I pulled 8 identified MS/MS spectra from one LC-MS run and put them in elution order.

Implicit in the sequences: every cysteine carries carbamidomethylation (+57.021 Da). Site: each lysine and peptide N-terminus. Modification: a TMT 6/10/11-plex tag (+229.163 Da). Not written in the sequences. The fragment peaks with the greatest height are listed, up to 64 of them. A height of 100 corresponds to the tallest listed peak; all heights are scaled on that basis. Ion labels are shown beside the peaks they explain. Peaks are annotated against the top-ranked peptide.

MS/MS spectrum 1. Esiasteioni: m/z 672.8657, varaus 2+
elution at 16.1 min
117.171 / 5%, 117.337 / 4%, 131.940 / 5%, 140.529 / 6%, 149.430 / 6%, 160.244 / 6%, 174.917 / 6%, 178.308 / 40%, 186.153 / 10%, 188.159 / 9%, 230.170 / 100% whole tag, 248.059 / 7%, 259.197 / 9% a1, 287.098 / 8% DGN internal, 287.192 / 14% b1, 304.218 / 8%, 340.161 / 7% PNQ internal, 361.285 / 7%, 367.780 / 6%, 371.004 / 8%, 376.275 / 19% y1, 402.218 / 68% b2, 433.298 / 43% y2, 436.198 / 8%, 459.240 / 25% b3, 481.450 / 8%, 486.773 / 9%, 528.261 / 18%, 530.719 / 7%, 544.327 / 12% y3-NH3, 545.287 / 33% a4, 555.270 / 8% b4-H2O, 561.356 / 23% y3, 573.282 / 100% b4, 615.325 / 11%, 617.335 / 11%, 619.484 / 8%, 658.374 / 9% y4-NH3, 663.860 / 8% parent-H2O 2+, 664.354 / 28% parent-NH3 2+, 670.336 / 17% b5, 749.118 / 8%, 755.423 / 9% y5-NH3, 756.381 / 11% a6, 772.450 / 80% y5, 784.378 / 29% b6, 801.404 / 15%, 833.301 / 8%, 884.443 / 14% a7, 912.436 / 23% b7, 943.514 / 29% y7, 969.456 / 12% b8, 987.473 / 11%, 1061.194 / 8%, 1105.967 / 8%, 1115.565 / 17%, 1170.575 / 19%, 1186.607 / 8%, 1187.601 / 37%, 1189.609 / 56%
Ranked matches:
  GDGNPNQGK	very strong, 99%
Calculated monoisotopic mass: 1343.7199 Da
Precursor error: -2.3 ppm
Bonds covered: 8 of 8
Precursor neutral mass: 1343.717 Da
Stretches of unproven order: none

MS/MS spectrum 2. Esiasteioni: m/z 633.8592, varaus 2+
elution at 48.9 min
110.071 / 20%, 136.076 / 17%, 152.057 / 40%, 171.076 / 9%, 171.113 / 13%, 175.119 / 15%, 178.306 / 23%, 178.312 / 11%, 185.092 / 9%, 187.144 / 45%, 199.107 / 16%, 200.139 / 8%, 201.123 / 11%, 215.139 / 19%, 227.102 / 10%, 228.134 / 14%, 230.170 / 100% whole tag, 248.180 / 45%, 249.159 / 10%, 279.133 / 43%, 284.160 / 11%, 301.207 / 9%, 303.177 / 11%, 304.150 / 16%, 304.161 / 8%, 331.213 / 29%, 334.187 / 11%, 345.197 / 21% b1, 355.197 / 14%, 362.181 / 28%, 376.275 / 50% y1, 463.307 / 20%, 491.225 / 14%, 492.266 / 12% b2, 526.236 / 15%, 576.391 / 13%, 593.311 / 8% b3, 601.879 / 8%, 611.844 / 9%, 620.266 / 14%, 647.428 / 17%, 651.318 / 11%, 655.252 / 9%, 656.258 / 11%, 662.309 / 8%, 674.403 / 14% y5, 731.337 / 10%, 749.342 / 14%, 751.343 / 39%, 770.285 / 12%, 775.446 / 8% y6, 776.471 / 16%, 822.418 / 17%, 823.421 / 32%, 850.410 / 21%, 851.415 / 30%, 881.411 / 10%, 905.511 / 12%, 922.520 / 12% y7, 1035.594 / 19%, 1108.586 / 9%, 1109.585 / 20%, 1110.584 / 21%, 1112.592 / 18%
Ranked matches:
  DFTGPSGK	strong, 90%
Calculated monoisotopic mass: 1265.7021 Da
Precursor error: +1.3 ppm
Bonds covered: 4 of 7
Precursor neutral mass: 1265.704 Da
Stretches of unproven order: G4-G7

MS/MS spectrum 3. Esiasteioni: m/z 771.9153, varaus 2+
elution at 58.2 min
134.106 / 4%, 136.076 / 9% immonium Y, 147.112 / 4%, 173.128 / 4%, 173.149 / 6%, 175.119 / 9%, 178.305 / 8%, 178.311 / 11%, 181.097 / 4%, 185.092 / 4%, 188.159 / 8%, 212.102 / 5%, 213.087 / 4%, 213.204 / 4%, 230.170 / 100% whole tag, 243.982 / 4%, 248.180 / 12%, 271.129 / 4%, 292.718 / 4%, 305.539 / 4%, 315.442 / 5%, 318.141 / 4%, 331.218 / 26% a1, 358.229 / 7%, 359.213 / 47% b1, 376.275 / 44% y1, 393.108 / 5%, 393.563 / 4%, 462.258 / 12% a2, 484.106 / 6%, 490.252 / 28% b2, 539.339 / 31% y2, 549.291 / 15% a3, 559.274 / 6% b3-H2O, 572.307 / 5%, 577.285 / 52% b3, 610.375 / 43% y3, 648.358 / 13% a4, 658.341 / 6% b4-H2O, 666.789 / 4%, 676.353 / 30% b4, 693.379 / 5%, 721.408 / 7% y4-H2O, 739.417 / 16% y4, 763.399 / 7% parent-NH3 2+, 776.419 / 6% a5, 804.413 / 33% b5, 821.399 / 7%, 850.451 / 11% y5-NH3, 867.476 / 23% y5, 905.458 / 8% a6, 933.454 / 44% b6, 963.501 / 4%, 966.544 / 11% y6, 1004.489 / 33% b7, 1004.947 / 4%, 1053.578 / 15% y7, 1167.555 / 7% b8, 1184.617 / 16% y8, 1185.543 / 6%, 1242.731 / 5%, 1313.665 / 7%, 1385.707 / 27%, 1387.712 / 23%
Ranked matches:
  EMSVQEAYK	very strong, 99%
Calculated monoisotopic mass: 1541.8165 Da
Precursor error: -0.3 ppm
Bonds covered: 8 of 8
Precursor neutral mass: 1541.816 Da
Stretches of unproven order: none

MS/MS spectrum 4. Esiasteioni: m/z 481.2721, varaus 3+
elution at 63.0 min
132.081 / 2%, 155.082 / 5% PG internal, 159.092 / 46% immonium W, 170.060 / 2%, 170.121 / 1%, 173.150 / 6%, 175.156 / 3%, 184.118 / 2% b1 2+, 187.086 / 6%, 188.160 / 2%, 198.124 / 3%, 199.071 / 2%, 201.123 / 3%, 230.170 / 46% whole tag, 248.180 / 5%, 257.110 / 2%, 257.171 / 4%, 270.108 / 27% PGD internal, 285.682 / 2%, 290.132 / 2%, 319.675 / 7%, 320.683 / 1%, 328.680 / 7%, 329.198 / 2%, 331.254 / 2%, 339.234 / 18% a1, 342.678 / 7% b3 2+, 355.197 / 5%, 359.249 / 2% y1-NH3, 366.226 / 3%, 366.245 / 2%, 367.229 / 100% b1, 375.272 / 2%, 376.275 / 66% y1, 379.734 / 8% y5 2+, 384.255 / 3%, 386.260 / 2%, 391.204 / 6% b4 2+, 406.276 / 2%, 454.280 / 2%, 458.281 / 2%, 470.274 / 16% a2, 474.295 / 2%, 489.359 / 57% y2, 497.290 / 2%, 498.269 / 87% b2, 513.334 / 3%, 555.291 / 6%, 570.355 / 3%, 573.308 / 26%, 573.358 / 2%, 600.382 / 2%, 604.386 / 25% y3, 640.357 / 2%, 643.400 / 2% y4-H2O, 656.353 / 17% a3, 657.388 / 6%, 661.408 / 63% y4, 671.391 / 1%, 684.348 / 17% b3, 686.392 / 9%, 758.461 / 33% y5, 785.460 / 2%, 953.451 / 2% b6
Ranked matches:
  HMWPGDIK	very strong, 99%
Calculated monoisotopic mass: 1440.7953 Da
Precursor error: -0.6 ppm
Bonds covered: 7 of 7
Precursor neutral mass: 1440.794 Da
Stretches of unproven order: none
Likely interfering peptide: IDDIVSGHK, charge 3, m/z 481.29; its peaks: b2 458.281, y2 513.334, y3 570.355, b3 573.308, y4 657.388, b4 686.392, b5 785.460

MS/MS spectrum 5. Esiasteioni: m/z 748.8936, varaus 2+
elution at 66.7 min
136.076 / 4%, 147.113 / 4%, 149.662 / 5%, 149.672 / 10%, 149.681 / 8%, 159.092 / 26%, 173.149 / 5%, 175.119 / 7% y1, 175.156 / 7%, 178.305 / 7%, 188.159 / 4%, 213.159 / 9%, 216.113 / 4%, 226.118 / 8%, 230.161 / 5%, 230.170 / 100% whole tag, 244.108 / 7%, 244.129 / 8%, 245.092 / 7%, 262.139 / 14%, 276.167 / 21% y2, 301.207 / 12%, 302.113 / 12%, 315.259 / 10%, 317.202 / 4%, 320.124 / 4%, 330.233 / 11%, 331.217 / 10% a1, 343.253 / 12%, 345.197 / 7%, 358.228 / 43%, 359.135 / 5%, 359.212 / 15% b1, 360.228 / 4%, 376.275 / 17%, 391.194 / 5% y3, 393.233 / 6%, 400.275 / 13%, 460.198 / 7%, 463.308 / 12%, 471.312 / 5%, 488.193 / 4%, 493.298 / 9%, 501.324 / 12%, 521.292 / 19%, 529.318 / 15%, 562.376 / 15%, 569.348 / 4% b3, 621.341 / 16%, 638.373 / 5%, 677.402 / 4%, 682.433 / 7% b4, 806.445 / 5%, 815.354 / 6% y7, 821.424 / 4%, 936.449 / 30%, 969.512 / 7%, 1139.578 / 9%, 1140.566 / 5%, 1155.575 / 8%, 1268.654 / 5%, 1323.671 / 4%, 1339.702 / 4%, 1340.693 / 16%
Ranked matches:
  EPLLPPDDDTR	strong, 90%
Calculated monoisotopic mass: 1495.7721 Da
Precursor error: +0.3 ppm
Bonds covered: 6 of 10
Precursor neutral mass: 1495.773 Da
Stretches of unproven order: P2-L3, P5-D8
Likely interfering peptide: LGEYEDVSK, charge 2, m/z 749.41; its peaks: y1 376.275, b2 400.275, y2 463.308, b3 529.318, y3 562.376, y4 677.402, y5 806.445, b5 821.424, b6 936.449, y6 969.512, y8 1155.575

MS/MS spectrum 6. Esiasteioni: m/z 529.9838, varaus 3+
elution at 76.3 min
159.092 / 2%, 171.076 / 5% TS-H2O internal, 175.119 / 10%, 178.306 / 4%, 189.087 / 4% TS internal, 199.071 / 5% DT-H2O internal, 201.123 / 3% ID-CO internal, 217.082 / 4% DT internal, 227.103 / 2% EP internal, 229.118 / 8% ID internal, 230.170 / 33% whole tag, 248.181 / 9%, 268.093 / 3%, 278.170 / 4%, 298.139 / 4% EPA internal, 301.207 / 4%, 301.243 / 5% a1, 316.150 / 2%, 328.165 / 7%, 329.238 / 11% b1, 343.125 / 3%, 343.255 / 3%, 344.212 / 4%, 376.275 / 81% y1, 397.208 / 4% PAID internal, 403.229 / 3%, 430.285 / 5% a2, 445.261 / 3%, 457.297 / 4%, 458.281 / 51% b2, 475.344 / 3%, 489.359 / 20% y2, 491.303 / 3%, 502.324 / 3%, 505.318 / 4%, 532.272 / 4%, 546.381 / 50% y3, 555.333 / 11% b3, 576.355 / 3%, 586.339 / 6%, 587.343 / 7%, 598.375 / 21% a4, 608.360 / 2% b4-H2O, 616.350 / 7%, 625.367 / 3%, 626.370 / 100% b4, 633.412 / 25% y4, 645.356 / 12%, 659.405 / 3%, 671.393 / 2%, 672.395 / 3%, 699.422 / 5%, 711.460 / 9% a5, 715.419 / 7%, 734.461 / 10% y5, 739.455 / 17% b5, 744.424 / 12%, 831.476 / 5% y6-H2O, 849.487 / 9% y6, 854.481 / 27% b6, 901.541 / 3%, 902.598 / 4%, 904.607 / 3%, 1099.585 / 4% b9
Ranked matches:
  VEPAIDTSGIK	very strong, 99%
Calculated monoisotopic mass: 1586.9285 Da
Precursor error: +0.7 ppm
Bonds covered: 10 of 10
Precursor neutral mass: 1586.930 Da
Stretches of unproven order: none

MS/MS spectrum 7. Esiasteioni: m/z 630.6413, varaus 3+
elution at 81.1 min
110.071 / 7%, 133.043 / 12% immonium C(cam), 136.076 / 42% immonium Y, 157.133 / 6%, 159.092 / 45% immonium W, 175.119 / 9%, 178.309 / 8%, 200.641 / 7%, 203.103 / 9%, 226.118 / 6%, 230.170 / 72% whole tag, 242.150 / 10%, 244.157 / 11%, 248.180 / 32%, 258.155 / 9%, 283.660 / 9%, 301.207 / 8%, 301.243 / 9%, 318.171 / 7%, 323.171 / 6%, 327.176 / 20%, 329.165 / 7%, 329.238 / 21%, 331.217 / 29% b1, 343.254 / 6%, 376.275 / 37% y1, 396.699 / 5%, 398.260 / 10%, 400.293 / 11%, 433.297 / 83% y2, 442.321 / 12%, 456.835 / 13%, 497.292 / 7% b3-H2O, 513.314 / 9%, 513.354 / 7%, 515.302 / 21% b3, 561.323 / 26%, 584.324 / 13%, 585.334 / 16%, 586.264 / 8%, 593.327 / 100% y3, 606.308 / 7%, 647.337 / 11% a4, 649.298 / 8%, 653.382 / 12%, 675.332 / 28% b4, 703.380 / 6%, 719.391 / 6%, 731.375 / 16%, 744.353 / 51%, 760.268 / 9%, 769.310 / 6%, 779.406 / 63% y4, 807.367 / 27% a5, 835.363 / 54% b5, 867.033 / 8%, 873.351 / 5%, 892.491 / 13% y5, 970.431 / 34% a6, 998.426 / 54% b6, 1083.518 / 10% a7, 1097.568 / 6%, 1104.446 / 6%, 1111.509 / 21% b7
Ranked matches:
  TPSCCYLWCGK	very strong, 99%
Calculated monoisotopic mass: 1888.9040 Da
Precursor error: -1.0 ppm
Bonds covered: 9 of 10
Precursor neutral mass: 1888.902 Da
Stretches of unproven order: P2-S3

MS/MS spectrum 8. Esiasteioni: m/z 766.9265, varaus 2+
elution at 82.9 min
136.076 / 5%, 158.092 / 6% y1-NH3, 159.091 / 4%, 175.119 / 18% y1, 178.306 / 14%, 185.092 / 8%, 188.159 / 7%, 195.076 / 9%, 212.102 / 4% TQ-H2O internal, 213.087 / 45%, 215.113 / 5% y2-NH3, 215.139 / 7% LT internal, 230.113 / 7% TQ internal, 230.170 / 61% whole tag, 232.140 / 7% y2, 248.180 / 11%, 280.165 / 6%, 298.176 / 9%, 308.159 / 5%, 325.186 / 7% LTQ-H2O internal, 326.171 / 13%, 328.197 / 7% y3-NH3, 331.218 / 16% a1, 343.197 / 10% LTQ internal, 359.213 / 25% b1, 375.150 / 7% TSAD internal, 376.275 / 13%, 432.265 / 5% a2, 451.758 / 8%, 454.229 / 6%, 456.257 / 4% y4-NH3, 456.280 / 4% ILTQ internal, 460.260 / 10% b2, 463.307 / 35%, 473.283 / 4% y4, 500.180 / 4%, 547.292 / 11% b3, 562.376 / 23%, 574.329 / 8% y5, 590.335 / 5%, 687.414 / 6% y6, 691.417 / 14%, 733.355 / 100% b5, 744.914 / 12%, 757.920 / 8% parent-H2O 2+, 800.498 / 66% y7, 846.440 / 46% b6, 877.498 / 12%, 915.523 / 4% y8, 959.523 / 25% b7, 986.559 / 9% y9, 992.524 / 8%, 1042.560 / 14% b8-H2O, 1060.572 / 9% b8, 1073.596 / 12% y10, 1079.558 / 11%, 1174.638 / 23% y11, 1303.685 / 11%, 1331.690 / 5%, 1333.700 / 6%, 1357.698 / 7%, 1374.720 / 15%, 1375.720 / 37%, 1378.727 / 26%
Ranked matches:
  ETSADILTQIGR	very strong, 99%
Calculated monoisotopic mass: 1531.8409 Da
Precursor error: -1.6 ppm
Bonds covered: 10 of 11
Precursor neutral mass: 1531.838 Da
Stretches of unproven order: Q9-I10

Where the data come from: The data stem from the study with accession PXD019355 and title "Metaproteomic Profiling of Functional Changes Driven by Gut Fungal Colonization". The specimen is from Mus musculus. The sample: material: jejunal tissue. Enzyme used for proteolysis: trypsin. Run on Orbitrap Fusion Lumos, fragmented with HCD.